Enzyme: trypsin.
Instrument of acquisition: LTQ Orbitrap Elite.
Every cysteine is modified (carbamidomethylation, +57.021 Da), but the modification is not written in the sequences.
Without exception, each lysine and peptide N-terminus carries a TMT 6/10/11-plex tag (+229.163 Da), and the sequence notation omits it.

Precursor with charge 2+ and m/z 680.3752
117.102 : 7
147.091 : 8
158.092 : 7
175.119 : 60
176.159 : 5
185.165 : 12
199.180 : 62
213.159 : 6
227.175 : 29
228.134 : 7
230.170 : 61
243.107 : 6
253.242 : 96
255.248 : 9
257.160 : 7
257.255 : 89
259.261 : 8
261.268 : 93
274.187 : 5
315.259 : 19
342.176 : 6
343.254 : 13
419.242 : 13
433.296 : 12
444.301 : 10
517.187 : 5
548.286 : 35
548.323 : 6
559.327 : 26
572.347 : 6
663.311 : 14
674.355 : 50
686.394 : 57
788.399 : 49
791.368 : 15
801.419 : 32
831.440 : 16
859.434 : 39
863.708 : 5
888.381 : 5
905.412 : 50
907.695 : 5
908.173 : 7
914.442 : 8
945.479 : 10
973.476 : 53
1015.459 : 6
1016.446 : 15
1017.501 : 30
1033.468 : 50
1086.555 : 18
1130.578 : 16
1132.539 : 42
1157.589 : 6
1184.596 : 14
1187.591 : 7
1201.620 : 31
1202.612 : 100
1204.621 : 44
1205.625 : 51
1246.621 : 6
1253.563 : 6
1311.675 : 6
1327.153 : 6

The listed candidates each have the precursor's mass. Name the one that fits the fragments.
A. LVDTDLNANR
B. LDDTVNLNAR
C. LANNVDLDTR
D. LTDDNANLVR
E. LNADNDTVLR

Answer: D (LTDDNANLVR). b and y ions matched in the spectrum: 3 for A, 5 for B, 3 for C, 14 for D and 4 for E.

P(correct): 0.99
Fragment matches: 158.092: y1-NH3; 175.119: y1; 230.170: intact tag; 257.160: y2-NH3; 274.187: y2; 315.259: a1; 343.254: b1; 444.301: b2; 559.327: b3; 572.347: y5; 674.355: b4; 686.394: y6; 788.399: b5; 801.419: y7; 831.440: a6; 859.434: b6; 945.479: a7; 973.476: b7; 1017.501: y9; 1086.555: b8